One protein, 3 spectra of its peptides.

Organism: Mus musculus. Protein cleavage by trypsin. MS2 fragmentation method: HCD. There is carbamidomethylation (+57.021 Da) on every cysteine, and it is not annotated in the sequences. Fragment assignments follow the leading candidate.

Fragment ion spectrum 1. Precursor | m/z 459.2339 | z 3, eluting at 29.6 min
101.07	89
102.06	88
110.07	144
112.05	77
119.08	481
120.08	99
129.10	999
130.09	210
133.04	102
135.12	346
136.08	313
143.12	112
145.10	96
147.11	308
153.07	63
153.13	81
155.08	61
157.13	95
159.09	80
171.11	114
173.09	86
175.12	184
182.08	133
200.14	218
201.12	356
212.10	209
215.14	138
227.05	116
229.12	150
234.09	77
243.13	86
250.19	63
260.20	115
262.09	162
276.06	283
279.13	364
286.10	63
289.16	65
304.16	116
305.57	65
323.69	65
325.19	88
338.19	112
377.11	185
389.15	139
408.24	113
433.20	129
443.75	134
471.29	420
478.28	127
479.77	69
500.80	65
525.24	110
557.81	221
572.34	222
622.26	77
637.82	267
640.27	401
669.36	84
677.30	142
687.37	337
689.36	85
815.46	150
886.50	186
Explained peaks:
m/z 147.11: y1
m/z 260.20: y2
m/z 471.29: y4
m/z 572.34: y5
m/z 687.37: y6
m/z 815.46: y7
m/z 408.24: y7²⁺
m/z 886.50: y8
m/z 443.75: y8²⁺
m/z 557.81: y10²⁺
m/z 637.82: y11²⁺
m/z 262.09: b2
m/z 377.11: b3
m/z 129.10: y1-H2O
m/z 130.09: y1-NH3
m/z 669.36: y6-H2O
m/z 234.09: a2
m/z 325.19: int(PNI)
m/z 389.15: int(CDI)
m/z 133.04: imm C(cam)
Best hit: TCDIAKDTPNIK 0.99

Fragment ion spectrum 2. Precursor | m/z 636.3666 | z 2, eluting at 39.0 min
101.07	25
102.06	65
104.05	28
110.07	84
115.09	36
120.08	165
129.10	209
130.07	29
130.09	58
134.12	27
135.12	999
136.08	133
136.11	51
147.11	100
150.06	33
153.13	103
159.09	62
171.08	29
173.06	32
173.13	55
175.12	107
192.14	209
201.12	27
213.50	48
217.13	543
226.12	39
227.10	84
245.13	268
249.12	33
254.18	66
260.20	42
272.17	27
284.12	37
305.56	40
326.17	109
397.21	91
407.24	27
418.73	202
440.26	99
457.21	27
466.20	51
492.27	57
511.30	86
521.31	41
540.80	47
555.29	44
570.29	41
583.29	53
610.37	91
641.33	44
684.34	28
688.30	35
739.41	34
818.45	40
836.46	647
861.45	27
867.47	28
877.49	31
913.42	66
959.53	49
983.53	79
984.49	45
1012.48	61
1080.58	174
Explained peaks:
m/z 153.13: y1
m/z 254.18: y2
m/z 440.26: y3
m/z 511.30: y4
m/z 610.37: y5
m/z 739.41: y6
m/z 836.46: y7
m/z 418.73: y7²⁺
m/z 983.53: y8
m/z 492.27: y8²⁺
m/z 1080.58: y9
m/z 540.80: y9²⁺
m/z 192.14: b2
m/z 135.12: y1-H2O
m/z 136.11: y1-NH3
m/z 818.45: y7-H2O
m/z 175.12: b2-NH3
m/z 272.17: b3-NH3
m/z 326.17: int(PEV)
m/z 397.21: int(PEVA)
m/z 570.29: int(PFPEV)
m/z 583.29: int(PEVAW)
m/z 641.33: int(PFPEVA)
m/z 684.34: int(PEVAWT)
m/z 102.06: imm E
m/z 120.08: imm F
m/z 159.09: imm W
Best hit: GK[Label:13C(6)]PFPEVAWTK[Label:13C(6)] 0.99

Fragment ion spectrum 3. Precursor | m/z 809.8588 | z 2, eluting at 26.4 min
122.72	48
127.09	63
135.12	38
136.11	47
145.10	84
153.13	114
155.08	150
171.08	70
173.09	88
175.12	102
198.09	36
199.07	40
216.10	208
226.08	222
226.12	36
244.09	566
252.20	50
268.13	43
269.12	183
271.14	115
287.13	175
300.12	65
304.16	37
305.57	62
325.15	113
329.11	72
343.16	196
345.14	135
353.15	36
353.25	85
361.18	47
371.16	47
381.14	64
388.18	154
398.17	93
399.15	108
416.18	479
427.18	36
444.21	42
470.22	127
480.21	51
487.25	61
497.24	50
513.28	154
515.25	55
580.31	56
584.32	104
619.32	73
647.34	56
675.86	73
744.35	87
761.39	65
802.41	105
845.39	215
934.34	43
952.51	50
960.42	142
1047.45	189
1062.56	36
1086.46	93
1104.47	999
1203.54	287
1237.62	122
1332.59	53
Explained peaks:
m/z 153.13: y1
m/z 252.20: y2
m/z 353.25: y3
m/z 513.28: y4
m/z 584.32: y5
m/z 744.35: y6
m/z 845.39: y7
m/z 960.42: y8
m/z 1047.45: y9
m/z 1104.47: y10
m/z 1203.54: y11
m/z 1332.59: y12
m/z 173.09: b2
m/z 287.13: b3
m/z 416.18: b4
m/z 515.25: b5
m/z 135.12: y1-H2O
m/z 136.11: y1-NH3
m/z 1086.46: y10-H2O
m/z 155.08: b2-H2O
m/z 269.12: b3-H2O
m/z 398.17: b4-H2O
m/z 399.15: b4-NH3
m/z 497.24: b5-H2O
m/z 145.10: a2
m/z 388.18: a4
m/z 487.25: a5
m/z 198.09: int(TN-H2O)
m/z 216.10: int(TN)
m/z 226.08: int(NE-H2O)
m/z 244.09: int(NE)
m/z 325.15: int(NEV-H2O)
m/z 343.16: int(NEV)
m/z 345.14: int(TNE)
m/z 444.21: int(TNEV)
Best hit: ATNEVGSDTCACTVK[Label:13C(6)] 0.99

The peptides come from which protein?
Titin (Ttn, A2ASS6).